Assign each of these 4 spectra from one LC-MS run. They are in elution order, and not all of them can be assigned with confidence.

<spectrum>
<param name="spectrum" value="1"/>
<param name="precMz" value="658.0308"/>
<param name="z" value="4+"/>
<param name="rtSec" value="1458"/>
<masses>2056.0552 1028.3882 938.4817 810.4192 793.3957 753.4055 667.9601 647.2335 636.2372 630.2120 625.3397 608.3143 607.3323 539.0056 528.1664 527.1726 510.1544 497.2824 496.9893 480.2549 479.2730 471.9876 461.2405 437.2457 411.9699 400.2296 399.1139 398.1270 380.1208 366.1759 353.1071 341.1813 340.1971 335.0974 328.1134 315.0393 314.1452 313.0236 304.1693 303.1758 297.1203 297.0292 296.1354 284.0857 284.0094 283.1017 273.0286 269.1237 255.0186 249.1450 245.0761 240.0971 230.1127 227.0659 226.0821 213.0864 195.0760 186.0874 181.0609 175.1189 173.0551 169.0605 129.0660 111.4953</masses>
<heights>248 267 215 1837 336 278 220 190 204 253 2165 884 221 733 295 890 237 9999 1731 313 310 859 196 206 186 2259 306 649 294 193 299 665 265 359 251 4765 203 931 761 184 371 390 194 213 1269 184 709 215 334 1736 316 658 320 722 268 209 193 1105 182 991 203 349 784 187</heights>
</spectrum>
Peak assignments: y4+ = 497.2824; y3+ = 400.2296; y5+ = 625.3397; y7+ = 810.4192; y4++ = 249.1450; QG internal = 186.0874; y1+ = 175.1189; b5-H2O+ = 527.1726; y5-NH3+ = 608.3143; b2-H2O+ = 227.0659; b4-H2O+ = 398.1270; y7-NH3+ = 793.3957; TQ internal = 230.1127; b2+ = 245.0761; y4-NH3+ = 480.2549; y4-H2O+ = 479.2730; b4-NH3+ = 399.1139; y6+ = 753.4055; b9-H2O+ = 1028.3882; y8+ = 938.4817; b3-H2O+ = 284.0857; b11-NH3++ = 636.2372; DG internal = 173.0551; QGQ internal = 314.1452; y2+ = 303.1758
ID: EDGNEEDKENQGDETQGQQPPQR as its M+1 isotope [90%]

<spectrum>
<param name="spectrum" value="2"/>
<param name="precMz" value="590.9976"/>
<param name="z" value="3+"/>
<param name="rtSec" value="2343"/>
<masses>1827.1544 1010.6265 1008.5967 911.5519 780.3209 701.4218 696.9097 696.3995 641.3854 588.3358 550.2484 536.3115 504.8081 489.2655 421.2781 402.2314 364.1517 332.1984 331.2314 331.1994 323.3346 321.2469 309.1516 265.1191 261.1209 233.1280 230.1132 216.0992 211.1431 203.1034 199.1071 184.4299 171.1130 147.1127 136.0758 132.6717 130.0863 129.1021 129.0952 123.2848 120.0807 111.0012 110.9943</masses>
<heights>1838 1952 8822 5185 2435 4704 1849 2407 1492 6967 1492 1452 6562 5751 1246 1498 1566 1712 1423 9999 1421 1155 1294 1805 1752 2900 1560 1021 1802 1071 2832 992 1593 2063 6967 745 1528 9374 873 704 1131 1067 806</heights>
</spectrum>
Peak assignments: y3+ = 331.1994; y1-H2O+ = 129.1021; y10+ = 1008.5967; imm Y = 136.0758; y6+ = 588.3358; y10++ = 504.8081; y5+ = 489.2655; y9+ = 911.5519; y7+ = 701.4218; a2+ = 233.1280; PT internal = 199.1071; y14-NH3++ = 696.3995; y1+ = 147.1127; PL internal = 211.1431; b2+ = 261.1209; PT-CO internal = 171.1130; TQ internal = 230.1132; y1-NH3+ = 130.0863; y4+ = 402.2314; y16+++ = 536.3115; PPLL internal = 421.2781; QS internal = 216.0992
ID: YPTQSGKPPLLVSAPSK as its M+1 isotope [90%]

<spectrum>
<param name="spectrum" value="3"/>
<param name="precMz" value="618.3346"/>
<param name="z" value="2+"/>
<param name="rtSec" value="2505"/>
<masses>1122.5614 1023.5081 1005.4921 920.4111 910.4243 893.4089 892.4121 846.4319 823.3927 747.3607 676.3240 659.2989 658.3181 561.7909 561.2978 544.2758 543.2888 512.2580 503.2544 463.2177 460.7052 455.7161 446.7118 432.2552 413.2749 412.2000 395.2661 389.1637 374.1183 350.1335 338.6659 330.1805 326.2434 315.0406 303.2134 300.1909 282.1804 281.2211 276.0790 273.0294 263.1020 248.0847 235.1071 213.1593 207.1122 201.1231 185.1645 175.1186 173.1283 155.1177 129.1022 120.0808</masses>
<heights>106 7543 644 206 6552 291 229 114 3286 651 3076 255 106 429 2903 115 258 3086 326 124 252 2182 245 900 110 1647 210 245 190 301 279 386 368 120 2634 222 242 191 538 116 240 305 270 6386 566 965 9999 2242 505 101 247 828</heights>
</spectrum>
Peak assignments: a2+ = 185.1645; y8+ = 1023.5081; y7+ = 910.4243; b2+ = 213.1593; y6+ = 823.3927; y8++ = 512.2580; y5+ = 676.3240; y4+ = 561.2978; y2+ = 303.2134; y1+ = 175.1186; y7++ = 455.7161; y6++ = 412.2000; LS internal = 201.1231; y3+ = 432.2552; imm F = 120.0808; y8-H2O+ = 1005.4921; SF-CO internal = 207.1122; LS-CO internal = 173.1283; y9++ = 561.7909; b3+ = 326.2434; y8-H2O++ = 503.2544; SFD internal = 350.1335; y5++ = 338.6659; SF internal = 235.1071; y4-H2O+ = 543.2888; y5-NH3+ = 659.2989; y7-H2O++ = 446.7118; VLS-H2O internal = 282.1804; FD internal = 263.1020; y7-H2O+ = 892.4121; VLS internal = 300.1909; b4-H2O+ = 395.2661; DEE internal = 374.1183; LSFD internal = 463.2177; y4-NH3+ = 544.2758; b4+ = 413.2749; y5-H2O+ = 658.3181
ID: LVLSFDEEKR [99%]

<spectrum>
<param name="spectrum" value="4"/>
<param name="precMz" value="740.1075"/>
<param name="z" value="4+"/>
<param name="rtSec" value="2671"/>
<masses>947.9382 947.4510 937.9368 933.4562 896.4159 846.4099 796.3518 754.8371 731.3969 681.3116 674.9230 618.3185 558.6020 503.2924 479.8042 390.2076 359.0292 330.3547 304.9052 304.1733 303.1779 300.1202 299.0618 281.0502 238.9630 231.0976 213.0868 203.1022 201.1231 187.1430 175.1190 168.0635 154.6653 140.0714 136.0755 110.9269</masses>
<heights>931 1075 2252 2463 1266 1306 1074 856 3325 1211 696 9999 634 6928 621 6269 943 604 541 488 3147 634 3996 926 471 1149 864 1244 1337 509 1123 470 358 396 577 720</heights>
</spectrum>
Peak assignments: y6+ = 618.3185; y5+ = 503.2924; y4+ = 390.2076; y7+ = 731.3969; y3+ = 303.1779; y9+ = 933.4562; TV internal = 201.1231; a2+ = 203.1022; b2+ = 231.0976; y1+ = 175.1190; b17-H2O++ = 947.4510; b17-NH3++ = 947.9382; b2-H2O+ = 213.0868; b3-H2O+ = 300.1202; imm Y = 136.0755
ID: TESVQYDHPN(deam)HTVTVTTISDLDLSGAR [55%] or TESVQ(deam)YDHPNHTVTVTTISDLDLSGAR [30%]
The doubt is over which residue is modified.

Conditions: The biological material was derived from Homo sapiens. Enzyme used for proteolysis: trypsin. Fragmentation method: HCD.